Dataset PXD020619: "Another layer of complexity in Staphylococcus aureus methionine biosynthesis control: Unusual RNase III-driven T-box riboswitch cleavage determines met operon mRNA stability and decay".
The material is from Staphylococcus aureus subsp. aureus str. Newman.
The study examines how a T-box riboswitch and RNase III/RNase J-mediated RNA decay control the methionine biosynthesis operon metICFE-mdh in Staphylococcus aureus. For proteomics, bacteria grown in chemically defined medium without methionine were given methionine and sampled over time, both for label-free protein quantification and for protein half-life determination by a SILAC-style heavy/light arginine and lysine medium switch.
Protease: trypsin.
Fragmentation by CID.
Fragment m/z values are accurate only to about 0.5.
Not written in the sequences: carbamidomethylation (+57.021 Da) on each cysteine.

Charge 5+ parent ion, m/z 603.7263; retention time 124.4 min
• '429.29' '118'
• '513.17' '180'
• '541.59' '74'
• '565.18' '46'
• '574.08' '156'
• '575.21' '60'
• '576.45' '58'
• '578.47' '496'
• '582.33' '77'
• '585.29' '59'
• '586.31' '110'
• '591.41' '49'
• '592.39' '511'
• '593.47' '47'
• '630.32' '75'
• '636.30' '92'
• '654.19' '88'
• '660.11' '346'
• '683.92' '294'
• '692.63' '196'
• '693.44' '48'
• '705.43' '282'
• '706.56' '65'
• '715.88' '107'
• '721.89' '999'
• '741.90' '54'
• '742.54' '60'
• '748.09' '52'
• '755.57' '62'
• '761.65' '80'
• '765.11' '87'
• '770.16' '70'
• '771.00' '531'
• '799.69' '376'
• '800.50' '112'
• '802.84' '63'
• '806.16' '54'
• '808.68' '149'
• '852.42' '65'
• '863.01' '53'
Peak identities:
721.89  b19^3+
771.00  b20^3+
592.39  y4
660.11  b17^3+
683.92  b18^3+
705.43  y5
808.68  b21^3+
429.29  y3
636.30  y10^2+ or b16^3+
852.42  y6
706.56  y5 iso1
593.47  y4 iso1
Best hit: VR[Label:13C(6)15N(4)]QDK[Label:13C(6)15N(2)]EPLK[Label:13C(6)15N(2)]PNPDLSYAANFLYMLR[Label:13C(6)15N(4)]
Chance of being right: 0.45
Alternative assignments: VR[Label:13C(6)15N(4)]QDK[Label:13C(6)15N(2)]EPIK[Label:13C(6)15N(2)]PNPDLSYAANFLYMLR[Label:13C(6)15N(4)] - 0.45; something unlisted - 0.10
The I/L forms fit the peaks equally well.